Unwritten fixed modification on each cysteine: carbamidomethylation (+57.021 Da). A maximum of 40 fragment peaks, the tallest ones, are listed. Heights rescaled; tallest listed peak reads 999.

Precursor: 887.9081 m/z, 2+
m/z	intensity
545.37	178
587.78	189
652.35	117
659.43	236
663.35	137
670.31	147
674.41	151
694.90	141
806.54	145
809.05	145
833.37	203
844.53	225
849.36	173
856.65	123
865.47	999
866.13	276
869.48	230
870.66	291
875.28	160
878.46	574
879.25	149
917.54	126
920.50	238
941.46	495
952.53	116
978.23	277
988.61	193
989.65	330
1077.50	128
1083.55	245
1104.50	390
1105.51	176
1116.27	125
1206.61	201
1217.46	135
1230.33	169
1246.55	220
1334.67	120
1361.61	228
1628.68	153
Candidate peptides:
- DANLDYYNFNPMGIK, probability 99%
Calculated monoisotopic mass: 1773.8032 Da
Share of listed intensity explained: 32%
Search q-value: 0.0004
Protein: DNA polymerase alpha-binding protein (CTF4, Q01454)
Protein positions: 671-685
Organism: Saccharomyces cerevisiae
Interpreted peaks:
878.46 → parent-H2O 2+
941.46 → a8
1083.55 → y9
920.50 → y8
659.43 → y6
1361.61 → y11
1246.55 → y10
545.37 → y5
1628.68 → b14
674.41 → b6-H2O
806.54 → y7

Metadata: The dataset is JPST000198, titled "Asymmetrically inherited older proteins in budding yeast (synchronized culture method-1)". The sample analysed here came from Saccharomyces cerevisiae. Experimental condition: material: daughter cells; treatment: alpha-factor synchronization; time: one cell cycle after G1 release; fraction: fraction 2. Enzymatic digestion was performed using trypsin. The peptides were measured on LTQ Orbitrap. Low-resolution MS/MS; allow 0.5 m/z on fragment masses.